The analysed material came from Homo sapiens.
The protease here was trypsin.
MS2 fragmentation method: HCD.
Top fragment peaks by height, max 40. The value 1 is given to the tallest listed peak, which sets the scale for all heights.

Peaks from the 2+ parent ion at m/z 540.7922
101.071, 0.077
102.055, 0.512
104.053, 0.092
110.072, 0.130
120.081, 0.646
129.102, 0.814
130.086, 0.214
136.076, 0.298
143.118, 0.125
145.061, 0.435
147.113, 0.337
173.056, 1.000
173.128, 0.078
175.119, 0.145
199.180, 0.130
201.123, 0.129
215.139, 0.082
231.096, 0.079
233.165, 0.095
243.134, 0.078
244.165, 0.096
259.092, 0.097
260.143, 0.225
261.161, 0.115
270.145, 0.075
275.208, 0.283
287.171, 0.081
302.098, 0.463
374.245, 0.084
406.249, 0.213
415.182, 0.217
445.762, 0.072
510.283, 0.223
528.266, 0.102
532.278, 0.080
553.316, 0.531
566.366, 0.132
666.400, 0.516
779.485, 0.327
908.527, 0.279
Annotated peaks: 147.113 (y1 +K), 275.208 (y2 +K), 406.249 (y3 +M), 553.316 (y4 +F), 666.400 (y5 +L), 779.485 (y6 +L), 908.527 (y7 +E), 173.056 (b1 +[+43.0058]-E), 302.098 (b2 +E), 415.182 (b3 +L), 528.266 (b4 +L), 129.102 (y1-H2O), 130.086 (y1-NH3), 445.762 (y7-H2O^2+), 145.061 (a1), 532.278 (p-NH3^2+), 215.139 (internal EL-CO), 233.165 (internal LF-CO), 243.134 (internal EL), 260.143 (internal MK), 261.161 (internal LF), 374.245 (internal LLF), 102.055 (E immonium), 104.053 (M immonium), 120.081 (F immonium)
Peptide matches:
1. [+43.0058]-EELLFMKK (very high)
Molecular formula: C49H81N11O14S
Calculated monoisotopic mass: 1079.5685 Da
Intensity explained: 80%
Protein match: Keratin, type I cytoskeletal 18 (KRT18, P05783)
Residues: 208-215
Taxon: Homo sapiens
Stretches of unproven order: none